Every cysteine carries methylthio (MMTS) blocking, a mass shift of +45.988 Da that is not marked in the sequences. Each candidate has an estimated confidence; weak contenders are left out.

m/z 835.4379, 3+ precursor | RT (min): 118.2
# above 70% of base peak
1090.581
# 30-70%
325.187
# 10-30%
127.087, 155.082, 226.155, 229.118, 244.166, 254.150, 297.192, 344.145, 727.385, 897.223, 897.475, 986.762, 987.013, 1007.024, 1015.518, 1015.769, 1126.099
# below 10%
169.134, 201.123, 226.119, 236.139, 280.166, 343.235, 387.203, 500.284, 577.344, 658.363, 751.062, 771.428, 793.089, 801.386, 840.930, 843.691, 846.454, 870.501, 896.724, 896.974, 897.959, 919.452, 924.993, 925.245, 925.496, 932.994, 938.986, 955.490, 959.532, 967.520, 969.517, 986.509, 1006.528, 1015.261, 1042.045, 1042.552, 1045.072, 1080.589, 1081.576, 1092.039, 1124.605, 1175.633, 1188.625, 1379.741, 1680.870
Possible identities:
1. GPVAPAFALWDGELLTHSGLEVPK	90%
Error: -7.7 ppm
Backbone bonds with an ion: 12 of 23
Order not fixed by the main ion series: G1-P2, W10-D11, G12-L15, T16-E21, P23-K24
Peaks accounted for: 127.09 a2, 155.08 b2, 201.12 int(EV-CO), 226.16 a3, 229.12 int(EV), 236.14 b3-H2O, 244.17 y2, 254.15 b3, 297.19 a4, 325.19 b4, 343.24 y3, 387.20 int(APAF), 500.28 int(PAFAL), 751.06 y21+++, 840.93 y15++, 897.48 y16++, 932.99 y17++, 967.52 y9, 1006.53 y18++, 1007.02 y18++ 13C, 1042.05 y19++, 1042.55 y19++ 13C, 1081.58 y20-H2O++, 1090.58 y20++, 1126.10 y21++, 1175.63 y22++, 1379.74 y13, 1680.87 y15

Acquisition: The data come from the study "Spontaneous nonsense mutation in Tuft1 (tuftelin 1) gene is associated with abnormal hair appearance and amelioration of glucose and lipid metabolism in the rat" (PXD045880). Sample organism: Rattus norvegicus. Proteins were cut into peptides with trypsin. These are HCD spectra acquired on Orbitrap Exploris 480.